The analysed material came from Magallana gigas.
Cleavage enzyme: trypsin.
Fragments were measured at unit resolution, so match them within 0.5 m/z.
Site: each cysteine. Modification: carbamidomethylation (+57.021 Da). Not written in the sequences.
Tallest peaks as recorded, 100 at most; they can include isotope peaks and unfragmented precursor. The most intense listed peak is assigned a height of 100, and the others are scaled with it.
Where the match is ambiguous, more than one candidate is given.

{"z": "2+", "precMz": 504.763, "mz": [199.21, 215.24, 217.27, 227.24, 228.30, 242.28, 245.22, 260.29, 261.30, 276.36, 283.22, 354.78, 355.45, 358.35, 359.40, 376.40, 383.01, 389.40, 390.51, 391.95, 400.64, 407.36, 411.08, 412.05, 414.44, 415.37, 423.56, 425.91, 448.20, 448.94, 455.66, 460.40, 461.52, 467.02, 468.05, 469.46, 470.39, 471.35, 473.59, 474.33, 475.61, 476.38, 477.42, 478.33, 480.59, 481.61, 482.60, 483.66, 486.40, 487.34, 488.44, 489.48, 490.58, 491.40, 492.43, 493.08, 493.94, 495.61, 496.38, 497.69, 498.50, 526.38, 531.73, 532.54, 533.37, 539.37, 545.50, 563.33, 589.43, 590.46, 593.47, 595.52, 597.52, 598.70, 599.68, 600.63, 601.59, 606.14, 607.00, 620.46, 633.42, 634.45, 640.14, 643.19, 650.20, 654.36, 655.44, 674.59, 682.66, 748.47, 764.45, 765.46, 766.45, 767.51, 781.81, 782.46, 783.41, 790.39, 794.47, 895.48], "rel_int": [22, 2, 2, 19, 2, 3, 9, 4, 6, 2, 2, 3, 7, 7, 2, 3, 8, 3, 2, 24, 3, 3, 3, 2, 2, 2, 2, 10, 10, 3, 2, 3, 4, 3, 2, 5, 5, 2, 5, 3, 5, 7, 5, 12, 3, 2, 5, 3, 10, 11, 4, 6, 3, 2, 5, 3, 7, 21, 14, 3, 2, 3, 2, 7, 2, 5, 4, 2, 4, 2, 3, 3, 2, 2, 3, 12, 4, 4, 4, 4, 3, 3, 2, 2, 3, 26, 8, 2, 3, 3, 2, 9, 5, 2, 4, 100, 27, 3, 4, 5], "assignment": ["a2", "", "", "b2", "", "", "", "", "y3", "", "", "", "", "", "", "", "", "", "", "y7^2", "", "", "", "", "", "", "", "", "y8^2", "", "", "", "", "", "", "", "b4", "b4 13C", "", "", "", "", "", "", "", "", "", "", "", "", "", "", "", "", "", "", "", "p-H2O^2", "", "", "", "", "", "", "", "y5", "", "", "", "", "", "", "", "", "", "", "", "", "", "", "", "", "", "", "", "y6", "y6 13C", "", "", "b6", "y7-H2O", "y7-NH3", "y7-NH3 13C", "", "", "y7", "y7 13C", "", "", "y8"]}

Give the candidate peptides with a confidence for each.
LLQDFMGGK
Certainty: 0.99

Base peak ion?
Ion y7 is the peak at m/z 782.46: the last 7 residues (QDFMGGK), charge 1+.

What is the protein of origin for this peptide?
Heat shock protein 70 B2 (CGI_10003417, K1PJB0), residues 351 to 359 (shared; other genes: 2).

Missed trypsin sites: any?
No missed sites.

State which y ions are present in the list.
y3, y5, y6, y7 and y8.